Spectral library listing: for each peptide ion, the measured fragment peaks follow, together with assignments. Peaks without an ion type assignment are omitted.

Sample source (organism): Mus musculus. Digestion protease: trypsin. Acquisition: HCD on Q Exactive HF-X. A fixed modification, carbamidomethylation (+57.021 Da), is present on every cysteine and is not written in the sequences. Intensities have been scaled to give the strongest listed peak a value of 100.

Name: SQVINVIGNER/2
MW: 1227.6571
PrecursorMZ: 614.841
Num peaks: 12
101.071 14 immonium Q
175.119 34 y1
199.072 11 b2-NH3
216.098 100 b2
315.167 48 b3
475.226 28 y4
588.315 76 y5
669.367 9 y6-H2O
687.381 17 y6
801.422 58 y7
914.509 53 y8
1013.576 30 y9
Conf.: 90%